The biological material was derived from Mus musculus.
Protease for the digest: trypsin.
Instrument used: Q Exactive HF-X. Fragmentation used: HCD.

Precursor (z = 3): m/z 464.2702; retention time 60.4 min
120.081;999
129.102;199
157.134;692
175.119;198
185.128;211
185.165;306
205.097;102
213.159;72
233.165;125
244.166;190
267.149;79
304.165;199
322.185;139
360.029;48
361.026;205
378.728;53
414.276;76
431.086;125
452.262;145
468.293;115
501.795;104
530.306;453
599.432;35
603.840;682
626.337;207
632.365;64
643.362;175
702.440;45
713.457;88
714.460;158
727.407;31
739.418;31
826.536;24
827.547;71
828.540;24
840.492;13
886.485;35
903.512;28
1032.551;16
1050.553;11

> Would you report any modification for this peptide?
No modification to report.

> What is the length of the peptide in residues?
Number of residues: 12.

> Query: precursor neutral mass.
1389.789 Da, calculated as (m/z − 1.00728) × 3.

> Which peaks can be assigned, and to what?
ion	m/z
y1	175.119
y5	643.362
y5²⁺	322.185
y6²⁺	378.728
y7	903.512
y7²⁺	452.262
y8²⁺	501.795
y9²⁺	530.306
y10²⁺	603.840
b2	185.128
y5-NH3	626.337
y6-NH3	739.418
y7-NH3	886.485
a2	157.134
internal FG	205.097
internal FGV	304.165
imm(F)	120.081

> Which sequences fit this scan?
1. ALFGVFIPSQRR (99%)